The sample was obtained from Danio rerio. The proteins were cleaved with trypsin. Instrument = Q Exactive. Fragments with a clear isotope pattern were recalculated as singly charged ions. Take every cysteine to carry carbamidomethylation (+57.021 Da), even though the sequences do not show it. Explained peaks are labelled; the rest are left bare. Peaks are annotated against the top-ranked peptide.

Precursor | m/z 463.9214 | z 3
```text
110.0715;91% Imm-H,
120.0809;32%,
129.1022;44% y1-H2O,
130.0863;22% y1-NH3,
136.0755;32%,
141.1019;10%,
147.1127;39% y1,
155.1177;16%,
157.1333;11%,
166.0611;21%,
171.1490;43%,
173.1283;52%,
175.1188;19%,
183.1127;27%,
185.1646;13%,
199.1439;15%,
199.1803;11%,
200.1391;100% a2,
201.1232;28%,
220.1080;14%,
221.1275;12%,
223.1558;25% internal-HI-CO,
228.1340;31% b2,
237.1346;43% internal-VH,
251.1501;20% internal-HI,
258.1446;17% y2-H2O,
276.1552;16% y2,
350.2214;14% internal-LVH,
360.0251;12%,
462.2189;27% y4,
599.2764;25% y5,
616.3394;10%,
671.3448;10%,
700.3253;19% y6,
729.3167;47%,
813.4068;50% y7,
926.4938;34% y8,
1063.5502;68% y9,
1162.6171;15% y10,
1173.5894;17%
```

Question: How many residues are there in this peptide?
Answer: 12 residues.

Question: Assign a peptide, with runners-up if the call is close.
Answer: NLVHIITHGEEK
Probability: 99%
Not ruled out: none close

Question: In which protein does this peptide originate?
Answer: Myosin regulatory light chain 2a (myl2a, E7FG54), residues 155 to 166.